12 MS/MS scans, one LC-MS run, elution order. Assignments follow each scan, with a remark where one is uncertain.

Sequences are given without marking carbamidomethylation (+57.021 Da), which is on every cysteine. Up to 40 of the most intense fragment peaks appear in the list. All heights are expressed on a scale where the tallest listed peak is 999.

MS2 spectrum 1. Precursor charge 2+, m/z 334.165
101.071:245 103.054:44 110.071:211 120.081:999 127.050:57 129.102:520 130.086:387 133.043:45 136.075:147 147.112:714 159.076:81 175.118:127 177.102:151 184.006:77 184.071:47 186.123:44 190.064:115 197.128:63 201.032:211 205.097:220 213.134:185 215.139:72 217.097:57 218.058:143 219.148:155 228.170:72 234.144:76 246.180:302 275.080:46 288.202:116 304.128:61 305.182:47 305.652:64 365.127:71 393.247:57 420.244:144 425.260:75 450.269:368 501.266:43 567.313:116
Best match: not identified

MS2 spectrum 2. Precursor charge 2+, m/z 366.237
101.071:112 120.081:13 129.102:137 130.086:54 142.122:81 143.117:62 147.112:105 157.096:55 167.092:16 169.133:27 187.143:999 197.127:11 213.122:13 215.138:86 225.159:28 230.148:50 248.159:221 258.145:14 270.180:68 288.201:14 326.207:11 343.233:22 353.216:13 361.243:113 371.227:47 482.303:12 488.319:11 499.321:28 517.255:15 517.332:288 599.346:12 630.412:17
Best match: TIGVLTK (confidence 0.70) / TLGVITK (confidence 0.15)
Assigned peaks, taking the likeliest candidate: 147.11 y1, 248.16 y2, 361.24 y3, 517.33 y5, 630.41 y6, 215.14 b2, 371.23 b4, 129.10 y1-H2O, 130.09 y1-NH3, 230.15 y2-H2O, 343.23 y3-H2O, 499.32 y5-H2O, 197.13 b2-H2O, 353.22 b4-H2O, 187.14 a2, 157.10 internal GV, 270.18 internal IGV

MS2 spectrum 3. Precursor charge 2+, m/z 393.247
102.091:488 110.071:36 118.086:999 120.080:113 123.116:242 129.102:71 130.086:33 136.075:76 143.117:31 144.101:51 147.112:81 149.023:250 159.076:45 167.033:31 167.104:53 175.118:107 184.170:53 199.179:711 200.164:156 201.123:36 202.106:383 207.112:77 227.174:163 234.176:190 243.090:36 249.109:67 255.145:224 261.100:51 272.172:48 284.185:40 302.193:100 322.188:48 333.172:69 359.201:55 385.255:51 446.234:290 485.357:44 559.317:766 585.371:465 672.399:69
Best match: LIISSPR (confidence 0.95)
Assigned peaks: 175.12 y1, 272.17 y2, 359.20 y3, 446.23 y4, 559.32 y5, 672.40 y6, 227.17 b2, 255.15 y2-NH3, 199.18 a2

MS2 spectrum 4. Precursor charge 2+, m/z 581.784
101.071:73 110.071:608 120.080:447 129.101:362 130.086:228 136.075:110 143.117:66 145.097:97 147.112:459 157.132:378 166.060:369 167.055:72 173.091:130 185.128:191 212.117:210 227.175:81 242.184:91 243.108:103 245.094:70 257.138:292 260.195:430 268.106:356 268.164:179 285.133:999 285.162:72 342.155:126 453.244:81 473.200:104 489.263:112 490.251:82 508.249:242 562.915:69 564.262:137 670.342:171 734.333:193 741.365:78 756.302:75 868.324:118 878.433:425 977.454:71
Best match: not identified

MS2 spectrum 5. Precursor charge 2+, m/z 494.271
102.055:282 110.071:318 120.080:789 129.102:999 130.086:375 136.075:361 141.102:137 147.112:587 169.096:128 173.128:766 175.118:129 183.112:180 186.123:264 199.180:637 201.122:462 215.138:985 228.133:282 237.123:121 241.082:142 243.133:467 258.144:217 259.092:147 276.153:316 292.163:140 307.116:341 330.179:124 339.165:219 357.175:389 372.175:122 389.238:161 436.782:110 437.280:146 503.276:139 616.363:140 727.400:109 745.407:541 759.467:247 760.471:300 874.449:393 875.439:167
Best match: IEELNLEK (confidence 0.98)
Assigned peaks: 147.11 y1, 276.15 y2, 389.24 y3, 503.28 y4, 616.36 y5, 745.41 y6, 874.45 y7, 243.13 b2, 372.18 b3, 129.10 y1-H2O, 130.09 y1-NH3, 258.14 y2-H2O, 727.40 y6-H2O, 215.14 a2, 339.17 internal ELN-H2O, 357.18 internal ELN, 102.06 imm(E)

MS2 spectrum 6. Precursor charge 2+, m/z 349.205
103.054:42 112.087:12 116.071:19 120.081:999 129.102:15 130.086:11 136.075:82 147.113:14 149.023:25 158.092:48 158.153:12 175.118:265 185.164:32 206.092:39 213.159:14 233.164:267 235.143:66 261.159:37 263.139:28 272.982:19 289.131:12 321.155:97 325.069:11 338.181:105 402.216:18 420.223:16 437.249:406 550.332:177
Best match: no confident match

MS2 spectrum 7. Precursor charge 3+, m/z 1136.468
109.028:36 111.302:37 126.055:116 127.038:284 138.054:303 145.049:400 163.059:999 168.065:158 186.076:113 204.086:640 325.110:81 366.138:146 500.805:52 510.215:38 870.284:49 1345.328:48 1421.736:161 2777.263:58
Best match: no peptide assigned

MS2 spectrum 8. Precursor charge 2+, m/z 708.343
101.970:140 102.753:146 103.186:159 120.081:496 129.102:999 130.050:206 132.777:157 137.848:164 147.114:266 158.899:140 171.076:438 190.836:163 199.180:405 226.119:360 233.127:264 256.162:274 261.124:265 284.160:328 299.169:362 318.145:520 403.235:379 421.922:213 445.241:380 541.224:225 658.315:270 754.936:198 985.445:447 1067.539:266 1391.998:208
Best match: no peptide assigned

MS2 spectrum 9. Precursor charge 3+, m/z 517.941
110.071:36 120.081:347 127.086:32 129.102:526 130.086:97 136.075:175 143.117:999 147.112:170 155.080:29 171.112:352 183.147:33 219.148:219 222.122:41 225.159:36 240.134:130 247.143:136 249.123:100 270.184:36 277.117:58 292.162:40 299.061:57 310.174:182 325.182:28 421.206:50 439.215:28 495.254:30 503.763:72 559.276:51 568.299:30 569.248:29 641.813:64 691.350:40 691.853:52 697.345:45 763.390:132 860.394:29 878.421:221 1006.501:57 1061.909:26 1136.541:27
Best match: none found

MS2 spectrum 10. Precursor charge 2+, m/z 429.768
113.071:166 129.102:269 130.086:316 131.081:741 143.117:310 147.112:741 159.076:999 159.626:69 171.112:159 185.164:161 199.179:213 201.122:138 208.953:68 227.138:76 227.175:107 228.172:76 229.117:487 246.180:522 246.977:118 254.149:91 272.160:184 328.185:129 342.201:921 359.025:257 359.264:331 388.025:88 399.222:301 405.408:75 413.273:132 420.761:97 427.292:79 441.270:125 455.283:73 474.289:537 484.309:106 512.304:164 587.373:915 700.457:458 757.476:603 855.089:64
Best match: TGLLDLVK (confidence 0.98)
Assigned peaks: 147.11 y1, 246.18 y2, 359.26 y3, 474.29 y4, 587.37 y5, 700.46 y6, 757.48 y7, 159.08 b2, 272.16 b3, 129.10 y1-H2O, 130.09 y1-NH3, 254.15 b3-H2O, 131.08 a2, 420.76 precursor-H2O++, 143.12 internal GL-CO, 171.11 internal GL, 199.18 internal LL-CO, 201.12 internal LD-CO, 227.18 internal LL, 229.12 internal LD, 328.19 internal DLV, 342.20 internal LLD, 399.22 internal GLLD, 441.27 internal LDLV, 455.28 internal LLDL

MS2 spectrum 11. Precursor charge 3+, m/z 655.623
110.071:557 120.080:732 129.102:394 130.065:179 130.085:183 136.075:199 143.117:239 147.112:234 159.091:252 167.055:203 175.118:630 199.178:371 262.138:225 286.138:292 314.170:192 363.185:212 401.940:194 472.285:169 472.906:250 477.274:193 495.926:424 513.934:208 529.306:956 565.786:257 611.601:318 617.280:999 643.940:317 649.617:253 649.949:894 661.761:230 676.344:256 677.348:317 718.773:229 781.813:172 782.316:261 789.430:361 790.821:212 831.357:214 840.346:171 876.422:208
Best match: none found

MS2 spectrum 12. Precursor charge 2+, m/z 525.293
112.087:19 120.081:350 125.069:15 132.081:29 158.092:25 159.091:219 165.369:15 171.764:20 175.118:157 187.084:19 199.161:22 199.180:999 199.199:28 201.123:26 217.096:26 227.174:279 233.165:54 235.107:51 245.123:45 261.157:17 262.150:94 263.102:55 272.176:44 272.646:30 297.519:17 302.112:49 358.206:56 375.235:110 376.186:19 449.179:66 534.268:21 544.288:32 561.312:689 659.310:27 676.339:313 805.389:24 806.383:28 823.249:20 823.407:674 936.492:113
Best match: ILYNGNLSR (confidence 0.90)
Assigned peaks: 175.12 y1, 262.15 y2, 375.24 y3, 823.41 y7, 936.49 y8, 227.17 b2, 561.31 b5, 158.09 y1-NH3, 245.12 y2-NH3, 358.21 y3-NH3, 805.39 y7-H2O, 806.38 y7-NH3, 199.18 a2, 201.12 internal LS, 449.18 internal YNGN, 112.09 imm(R-NH3)

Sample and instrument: This one is from Saccharomycopsis capsularis. Cells scraped from plates, lysed and digested with LysC/trypsin using Preomics iST kit, with or without iST column fractionation; C18 nanoLC (60 or 180 min gradient) on Q Exactive, data-dependent top-12 HCD. Sample details: strain: NRRL Y-17639; genotype: wild type; material: cells; medium: YPD agar; time: vegetative growth, 3 days. Digest: trypsin. Instrument used: Q Exactive. Fragmentation used: HCD.